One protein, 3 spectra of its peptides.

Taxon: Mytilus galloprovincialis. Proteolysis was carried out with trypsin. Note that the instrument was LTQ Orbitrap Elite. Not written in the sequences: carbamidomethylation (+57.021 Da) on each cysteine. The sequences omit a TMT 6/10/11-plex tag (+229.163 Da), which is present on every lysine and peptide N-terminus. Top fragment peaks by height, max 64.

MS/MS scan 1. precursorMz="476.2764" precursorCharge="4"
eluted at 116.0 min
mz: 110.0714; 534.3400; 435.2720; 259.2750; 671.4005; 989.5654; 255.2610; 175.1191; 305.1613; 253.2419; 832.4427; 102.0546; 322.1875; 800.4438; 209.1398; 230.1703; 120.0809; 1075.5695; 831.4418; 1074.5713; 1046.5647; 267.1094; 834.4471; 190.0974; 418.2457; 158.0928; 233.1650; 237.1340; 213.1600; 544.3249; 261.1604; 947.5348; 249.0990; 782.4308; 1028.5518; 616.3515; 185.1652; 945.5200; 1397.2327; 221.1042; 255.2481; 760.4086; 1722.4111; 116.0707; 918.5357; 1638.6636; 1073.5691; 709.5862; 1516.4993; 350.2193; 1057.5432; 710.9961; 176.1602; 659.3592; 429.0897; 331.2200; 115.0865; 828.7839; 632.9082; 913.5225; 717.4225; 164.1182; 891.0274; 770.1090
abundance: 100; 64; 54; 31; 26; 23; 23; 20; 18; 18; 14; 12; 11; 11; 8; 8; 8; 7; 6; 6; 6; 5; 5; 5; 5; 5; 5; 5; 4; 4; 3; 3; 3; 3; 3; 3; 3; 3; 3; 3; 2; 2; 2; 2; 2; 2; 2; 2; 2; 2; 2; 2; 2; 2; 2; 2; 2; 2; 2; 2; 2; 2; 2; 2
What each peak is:
imm. H	110.0714
y4	534.3400
y3	435.2720
y5	671.4005
b5	989.5654
y1	175.1191
y2-NH3	305.1613
imm. E	102.0546
y2	322.1875
y6	800.4438
internal HV-CO	209.1398
tag ion	230.1703
imm. F	120.0809
internal EH	267.1094
y3-NH3	418.2457
y1-NH3	158.0928
internal LF-CO	233.1650
internal HV	237.1340
internal VL	213.1600
internal LF	261.1604
internal EH-H2O	249.0990
y6-H2O	782.4308
y8	1028.5518
b7^2	616.3515
internal VL-CO	185.1652
internal HVL	350.2193
internal KGED	659.3592
b1	331.2200
y7	913.5225
Sequences that fit:
1. TKGEDLEHVLFR [99%]

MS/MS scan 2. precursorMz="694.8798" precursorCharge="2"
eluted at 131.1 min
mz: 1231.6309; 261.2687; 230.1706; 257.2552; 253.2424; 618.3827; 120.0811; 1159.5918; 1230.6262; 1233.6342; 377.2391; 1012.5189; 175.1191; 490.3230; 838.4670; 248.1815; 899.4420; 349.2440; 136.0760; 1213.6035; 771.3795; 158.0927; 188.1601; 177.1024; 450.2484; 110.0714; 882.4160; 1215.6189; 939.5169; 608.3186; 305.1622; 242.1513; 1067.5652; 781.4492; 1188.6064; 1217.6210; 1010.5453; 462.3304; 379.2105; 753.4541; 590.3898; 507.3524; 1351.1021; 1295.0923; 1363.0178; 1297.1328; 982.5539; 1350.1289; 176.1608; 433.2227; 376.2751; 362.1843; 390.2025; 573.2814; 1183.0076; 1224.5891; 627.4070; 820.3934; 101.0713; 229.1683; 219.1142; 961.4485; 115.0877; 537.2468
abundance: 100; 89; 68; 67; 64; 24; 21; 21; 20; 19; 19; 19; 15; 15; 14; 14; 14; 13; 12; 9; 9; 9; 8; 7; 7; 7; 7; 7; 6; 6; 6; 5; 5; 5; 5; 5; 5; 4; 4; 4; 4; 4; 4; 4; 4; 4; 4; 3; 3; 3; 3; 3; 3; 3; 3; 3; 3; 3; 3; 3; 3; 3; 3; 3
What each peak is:
tag ion	230.1706
b3	618.3827
imm. F	120.0811
b1	377.2391
y9	1012.5189
y1	175.1191
b2	490.3230
b5	838.4670
y8	899.4420
a1	349.2440
imm. Y	136.0760
y7	771.3795
y1-NH3	158.0927
y4	450.2484
y8-NH3	882.4160
b6	939.5169
y6	608.3186
y2-NH3	305.1622
b8	1067.5652
b4	781.4492
b7	1010.5453
a2	462.3304
y3	379.2105
a4	753.4541
a3	590.3898
a7	982.5539
y4-NH3	433.2227
y3-NH3	362.1843
imm. Q	101.0713
Sequences that fit:
1. FIQYGTAGFR [99%]

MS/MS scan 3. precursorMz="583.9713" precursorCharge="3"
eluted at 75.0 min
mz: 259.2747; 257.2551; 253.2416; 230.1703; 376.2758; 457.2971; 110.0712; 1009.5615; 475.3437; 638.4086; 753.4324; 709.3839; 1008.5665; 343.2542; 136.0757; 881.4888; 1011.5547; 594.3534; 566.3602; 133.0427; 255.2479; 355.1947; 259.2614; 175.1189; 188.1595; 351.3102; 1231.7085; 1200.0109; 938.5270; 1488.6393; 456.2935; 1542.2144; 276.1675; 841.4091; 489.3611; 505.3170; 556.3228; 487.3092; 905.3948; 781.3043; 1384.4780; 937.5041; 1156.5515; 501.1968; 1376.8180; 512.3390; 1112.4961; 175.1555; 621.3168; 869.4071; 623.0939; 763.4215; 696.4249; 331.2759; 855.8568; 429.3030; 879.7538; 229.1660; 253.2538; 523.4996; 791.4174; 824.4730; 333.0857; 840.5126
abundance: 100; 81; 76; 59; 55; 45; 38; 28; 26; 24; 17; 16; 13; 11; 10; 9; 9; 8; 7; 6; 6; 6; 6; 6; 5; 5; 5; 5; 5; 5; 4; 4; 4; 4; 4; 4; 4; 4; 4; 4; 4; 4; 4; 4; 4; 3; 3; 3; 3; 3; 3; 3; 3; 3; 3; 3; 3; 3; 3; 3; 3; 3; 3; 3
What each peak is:
tag ion	230.1703
y1	376.2758
b2	457.2971
imm. H	110.0712
y2	475.3437
y3	638.4086
y4	753.4324
b4	709.3839
b1	343.2542
imm. Y	136.0757
y6	881.4888
b3	594.3534
a3	566.3602
imm. C(cam)	133.0427
b4^2	355.1947
y8	1156.5515
b8	1112.4961
b5	869.4071
a2	429.3030
y5	824.4730
internal DCG	333.0857
Sequences that fit:
1. LNHDCGADYVK [99%]

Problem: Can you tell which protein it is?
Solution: Phosphoacetylglucosamine mutase (MGAL_10B002635, A0A8B6DE11).

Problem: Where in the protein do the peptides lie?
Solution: FIQYGTAGFR (72-81), TKGEDLEHVLFR (82-93), LNHDCGADYVK (295-305).

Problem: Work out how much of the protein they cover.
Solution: Sequence coverage: 33/591 residues, 6%.